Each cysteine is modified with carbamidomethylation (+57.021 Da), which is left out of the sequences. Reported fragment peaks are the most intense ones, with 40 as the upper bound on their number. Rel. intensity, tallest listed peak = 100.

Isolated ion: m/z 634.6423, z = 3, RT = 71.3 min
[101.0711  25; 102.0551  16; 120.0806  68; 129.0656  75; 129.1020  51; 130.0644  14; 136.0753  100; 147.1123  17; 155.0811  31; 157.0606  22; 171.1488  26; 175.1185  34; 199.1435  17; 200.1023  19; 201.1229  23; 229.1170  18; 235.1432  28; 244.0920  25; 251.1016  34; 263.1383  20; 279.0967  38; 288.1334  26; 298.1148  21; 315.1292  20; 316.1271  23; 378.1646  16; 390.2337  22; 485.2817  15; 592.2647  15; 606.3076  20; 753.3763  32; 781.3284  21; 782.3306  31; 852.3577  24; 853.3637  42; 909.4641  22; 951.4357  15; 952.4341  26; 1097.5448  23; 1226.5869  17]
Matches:
* AGADYVVESTGVFTDKDK (0.99)
Mods: none | Elemental formula: C83H128N20O31 | Monoisotopic mass: 1900.9054 Da | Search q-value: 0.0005 | Observed mass: 1900.905 Da | Specificity: one end was not made by the enzyme | Residues whose order the peaks leave open: A1-G2, Y5-V7, S9-T10, G11-V12, T14-D15, K16-D17
Fragment matches: 101.0711 is a2, 102.0551 is imm(E), 120.0806 is imm(F), 129.0656 is b2, 129.1020 is y1-H2O, 136.0753 is imm(Y), 147.1123 is y1, 171.1488 is internal VV-CO, 199.1435 is internal VV, 200.1023 is b3, 201.1229 is internal VE-CO, 229.1170 is internal VE, 235.1432 is internal YV-CO, 244.0920 is internal GAD, 251.1016 is internal DY-CO, 263.1383 is internal YV, 279.0967 is internal DY, 315.1292 is b4, 378.1646 is internal DYV, 390.2337 is y3, 606.3076 is y5, 753.3763 is y6, 909.4641 is y8, 1097.5448 is y10, 1226.5869 is y11

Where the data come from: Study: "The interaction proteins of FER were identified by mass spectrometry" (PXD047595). Sample organism: Arabidopsis thaliana. Experimental condition: genotype: FER-GFP transgenic; treatment: FER-GFP pull-down. The digestion used trypsin. The peptide ions were fragmented by HCD; the mass spectrometer was Q Exactive Plus.